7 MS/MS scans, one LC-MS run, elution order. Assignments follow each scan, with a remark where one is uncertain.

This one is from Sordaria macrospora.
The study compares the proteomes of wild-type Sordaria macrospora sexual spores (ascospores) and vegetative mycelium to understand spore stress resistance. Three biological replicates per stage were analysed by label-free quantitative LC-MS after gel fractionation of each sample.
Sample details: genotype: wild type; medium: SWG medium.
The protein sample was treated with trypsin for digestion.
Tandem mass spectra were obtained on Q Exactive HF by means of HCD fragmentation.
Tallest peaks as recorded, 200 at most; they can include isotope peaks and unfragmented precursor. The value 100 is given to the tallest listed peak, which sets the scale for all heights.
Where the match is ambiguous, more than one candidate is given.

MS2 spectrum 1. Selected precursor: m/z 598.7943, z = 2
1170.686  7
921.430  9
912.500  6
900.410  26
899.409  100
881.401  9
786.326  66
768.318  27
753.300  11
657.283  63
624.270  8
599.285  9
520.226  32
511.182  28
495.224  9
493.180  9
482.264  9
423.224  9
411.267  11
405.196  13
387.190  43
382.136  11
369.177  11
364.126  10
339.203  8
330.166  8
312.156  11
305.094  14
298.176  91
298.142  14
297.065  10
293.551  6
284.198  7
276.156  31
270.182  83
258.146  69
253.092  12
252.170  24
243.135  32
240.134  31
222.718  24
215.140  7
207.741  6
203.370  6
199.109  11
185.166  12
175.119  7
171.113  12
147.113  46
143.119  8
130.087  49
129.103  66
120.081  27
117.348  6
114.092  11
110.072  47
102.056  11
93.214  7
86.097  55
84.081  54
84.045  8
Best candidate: [Formyl]-IGVLEHDEEK
Chance of being right: 90%
PTMs: formylation on the N-terminus | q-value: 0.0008 | From protein: 40S ribosomal protein S19 (SMACR_02105, A0A8S8ZGC6) | Order taken from the database: I1-G2
Annotated peaks:
899.41 y7
298.18 b3
270.18 a3
258.15 y2-H2O
786.33 y6
129.10 y1-H2O
657.28 y5
86.10 immonium L/I
84.08 immonium K-NH3
130.09 y1-NH3
110.07 immonium H
147.11 y1
387.19 y3-H2O
520.23 y4
243.14 internal-LE
276.16 y2
511.18 internal-EHDE
768.32 y6-H2O
900.41 y7 isotope
405.20 y3
171.11 a2
253.09 internal-HD
199.11 b2
382.14 internal-EHD
114.09 a1
102.06 immonium E
364.13 internal-EHD-H2O
921.43 b8
881.40 y7-H2O
84.05 immonium E-H2O
215.14 internal-LE-CO

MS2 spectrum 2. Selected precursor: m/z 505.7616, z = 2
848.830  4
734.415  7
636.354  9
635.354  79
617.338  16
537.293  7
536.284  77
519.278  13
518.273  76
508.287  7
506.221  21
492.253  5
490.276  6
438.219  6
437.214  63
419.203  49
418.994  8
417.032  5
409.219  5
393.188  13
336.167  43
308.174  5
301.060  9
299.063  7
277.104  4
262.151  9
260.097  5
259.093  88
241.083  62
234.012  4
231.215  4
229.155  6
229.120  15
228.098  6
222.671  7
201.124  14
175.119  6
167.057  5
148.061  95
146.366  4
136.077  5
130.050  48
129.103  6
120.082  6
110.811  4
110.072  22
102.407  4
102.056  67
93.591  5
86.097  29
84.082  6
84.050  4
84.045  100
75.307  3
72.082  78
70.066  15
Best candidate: [Formyl]-GLHTVVVEE
Chance of being right: 90%
PTMs: formylation on the N-terminus | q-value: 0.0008 | From protein: 60S ribosomal protein L31 (SMACR_01613, A0A8S9A328) | Order taken from the database: G1-H3
Annotated peaks:
84.05 immonium E-H2O
148.06 y1
259.09 y2-H2O
635.35 b6
72.08 immonium V
536.28 b5
518.27 b5-H2O
102.06 immonium E
437.21 b4
419.20 b4-H2O
130.05 y1-H2O
336.17 b3
86.10 immonium L/I
110.07 immonium H
617.34 b6-H2O
229.12 internal-VE
201.12 internal-TV
519.28 b5-H2O isotope
636.35 b6 isotope
508.29 a5
734.42 b7
438.22 b4 isotope
260.10 y2-H2O isotope
409.22 a4
308.17 a3
277.10 y2

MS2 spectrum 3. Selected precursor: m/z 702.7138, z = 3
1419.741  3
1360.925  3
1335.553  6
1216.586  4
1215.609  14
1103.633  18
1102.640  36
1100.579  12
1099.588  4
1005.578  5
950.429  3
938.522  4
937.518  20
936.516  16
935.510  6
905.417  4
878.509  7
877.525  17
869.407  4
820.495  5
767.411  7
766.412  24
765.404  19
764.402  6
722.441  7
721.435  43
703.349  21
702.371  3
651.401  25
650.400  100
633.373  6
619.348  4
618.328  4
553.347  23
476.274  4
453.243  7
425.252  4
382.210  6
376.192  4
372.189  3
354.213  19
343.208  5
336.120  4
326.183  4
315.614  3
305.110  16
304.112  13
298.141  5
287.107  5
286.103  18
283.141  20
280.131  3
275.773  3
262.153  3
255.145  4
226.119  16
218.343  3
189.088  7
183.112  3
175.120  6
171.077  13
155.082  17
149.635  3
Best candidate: ESVATTTSAGVPGAGVAPPLPAR
Chance of being right: 90%
PTMs: none | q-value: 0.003 | From protein: Uncharacterized protein (SMACR_00385, A0A8S8ZJE9) | Order taken from the database: E1-G10, G13-A14, P19-L20, P21-A22
Annotated peaks:
650.40 y6
721.44 y7
1102.64 y12
651.40 y6 isotope
553.35 y5
283.14 internal-PGAG
155.08 internal-PG
877.53 y9
936.52 y21-H2O²⁺
226.12 internal-PGA
453.24 internal-PGAGVA
722.44 y7 isotope
189.09 a2
175.12 y1
633.37 y6-NH3
382.21 internal-PGAGV
1005.58 y11
343.21 y3
298.14 b3-H2O
820.50 y8
905.42 b10
326.18 y3-NH3

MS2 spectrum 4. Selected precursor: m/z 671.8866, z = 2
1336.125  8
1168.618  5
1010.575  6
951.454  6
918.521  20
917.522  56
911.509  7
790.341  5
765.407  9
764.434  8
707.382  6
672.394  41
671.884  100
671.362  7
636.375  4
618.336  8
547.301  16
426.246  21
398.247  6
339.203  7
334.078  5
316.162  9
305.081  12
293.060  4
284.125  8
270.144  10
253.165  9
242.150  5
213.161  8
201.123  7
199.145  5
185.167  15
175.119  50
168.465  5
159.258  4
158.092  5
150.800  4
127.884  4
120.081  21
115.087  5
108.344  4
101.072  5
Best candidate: [Formyl]-GALRPLQFVSAR
Chance of being right: 85%
Other possibilities: other, probability 15%
PTMs: formylation on the N-terminus | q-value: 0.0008 | From protein: 40S ribosomal protein S7 (SMACR_06672, A0A8S8ZP33) | Order taken from the database: G1-L3, P5-L6, S10-A11
Annotated peaks:
671.88 parent²⁺
917.52 y8
175.12 y1
426.25 b4
120.08 immonium F
918.52 y8 isotope
270.14 b3
316.16 y3-NH3
764.43 b7
911.51 b8
339.20 internal-PLQ
1010.58 b9
707.38 y6
398.25 a4
242.15 a3
158.09 y1-NH3
101.07 immonium Q
636.38 b6

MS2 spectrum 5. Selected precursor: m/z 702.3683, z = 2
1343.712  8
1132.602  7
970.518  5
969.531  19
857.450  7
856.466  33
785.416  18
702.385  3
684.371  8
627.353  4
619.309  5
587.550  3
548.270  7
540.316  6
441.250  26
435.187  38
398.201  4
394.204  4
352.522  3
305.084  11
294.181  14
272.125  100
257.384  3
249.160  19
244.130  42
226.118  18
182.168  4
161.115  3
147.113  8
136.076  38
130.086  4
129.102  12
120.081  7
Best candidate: [Formyl]-SGVYIATGSVFFK
Chance of being right: 85%
Other possibilities: other, probability 15%
PTMs: formylation on the N-terminus | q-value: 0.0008 | From protein: APP protein (app, Q50JB7) | Order taken from the database: S1-V3
Annotated peaks:
272.13 b3
244.13 a3
136.08 immonium Y
435.19 b4
441.25 y3
969.53 y9
785.42 y7
294.18 y2
129.10 y1-H2O
147.11 y1
684.37 y6
548.27 b5
120.08 immonium F
1132.60 y10
540.32 y4
619.31 b6
130.09 y1-NH3
627.35 y5

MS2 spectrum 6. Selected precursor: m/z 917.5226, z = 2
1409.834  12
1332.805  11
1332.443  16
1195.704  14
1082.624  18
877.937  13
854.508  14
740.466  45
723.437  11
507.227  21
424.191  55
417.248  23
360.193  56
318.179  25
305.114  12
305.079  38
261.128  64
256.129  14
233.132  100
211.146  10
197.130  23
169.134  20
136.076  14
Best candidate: M[Oxidation]LYTLLDINPLIVNGK isolated at M+1
Chance of being right: 99%
PTMs: oxidation on M1 | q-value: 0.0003 | From protein: Cupin type-2 domain-containing protein (SMACR_00526, A0A8S9A5J4) | Order taken from the database: M1-L2, T4-L5, D7-I8, P10-I12, N14-K16
Annotated peaks:
233.13 a2
261.13 b2
360.19 b3-CH4SO
424.19 b3
740.47 y7
318.18 y3
197.13 b2-CH4SO
417.25 y4
507.23 b4-H2O
1082.62 y10
136.08 immonium Y
1195.70 y11
854.51 y8
1409.83 y13
723.44 y7-NH3
211.15 internal-PL

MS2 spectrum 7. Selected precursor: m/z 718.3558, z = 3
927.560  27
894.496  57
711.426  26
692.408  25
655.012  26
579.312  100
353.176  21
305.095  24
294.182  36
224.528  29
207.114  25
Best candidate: FSEDSFTPSFITTIGIDFK isolated at M+1
Chance of being right: 60%
Other possibilities: other, probability 40%
Annotated peaks:
579.31 y5
894.50 y8
294.18 y2
207.11 a2
692.41 y6